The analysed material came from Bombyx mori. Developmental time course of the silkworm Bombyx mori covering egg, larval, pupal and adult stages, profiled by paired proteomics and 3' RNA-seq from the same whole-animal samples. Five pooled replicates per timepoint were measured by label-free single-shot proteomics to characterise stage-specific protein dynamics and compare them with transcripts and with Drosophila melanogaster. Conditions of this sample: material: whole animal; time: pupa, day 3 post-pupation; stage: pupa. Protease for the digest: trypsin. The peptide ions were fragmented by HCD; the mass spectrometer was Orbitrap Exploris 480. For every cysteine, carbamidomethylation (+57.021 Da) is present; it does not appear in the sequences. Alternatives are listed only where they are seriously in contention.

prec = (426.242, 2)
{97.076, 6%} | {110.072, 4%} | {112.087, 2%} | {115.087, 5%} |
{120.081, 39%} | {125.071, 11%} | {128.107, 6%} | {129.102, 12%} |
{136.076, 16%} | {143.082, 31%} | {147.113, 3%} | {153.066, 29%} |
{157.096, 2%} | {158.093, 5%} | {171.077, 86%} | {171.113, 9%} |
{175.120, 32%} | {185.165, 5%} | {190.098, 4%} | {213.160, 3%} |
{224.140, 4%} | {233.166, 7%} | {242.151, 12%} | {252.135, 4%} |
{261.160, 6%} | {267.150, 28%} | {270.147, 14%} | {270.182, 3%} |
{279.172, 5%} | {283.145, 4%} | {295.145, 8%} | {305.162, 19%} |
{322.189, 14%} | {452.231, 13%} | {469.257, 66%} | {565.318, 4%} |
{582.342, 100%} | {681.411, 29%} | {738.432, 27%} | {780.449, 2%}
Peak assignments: {"imm(R-NH3)": 112.087, "imm(F)": 120.081, "internal-GV-CO": 129.102, "a2": 143.082, "b2-H2O": 153.066, "internal-GV": 157.096, "y1-NH3": 158.093, "b2": 171.077, "y1": 175.120, "internal-VI-CO": 185.165, "internal-VI": 213.160, "internal-IF-CO": 233.166, "a3": 242.151, "b3-H2O": 252.135, "internal-IF": 261.160, "internal-FF-CO": 267.150, "b3": 270.147, "internal-GVI": 270.182, "internal-FF": 295.145, "y2-NH3": 305.162, "y2": 322.189, "y3-NH3": 452.231, "y3": 469.257, "y4-NH3": 565.318, "y4": 582.342, "y5": 681.411, "y6": 738.432}
Best match: [Acetyl]-AGVIFFR [probable, 85%]
Molecular formula: C42H62N10O9
Calculated mass: 850.4701 Da
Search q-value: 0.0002
Protein match: Serine hydroxymethyltransferase (692975, Q2F5L3)
Residues: 248-254
Organism: Bombyx mori
Stretches of unproven order: none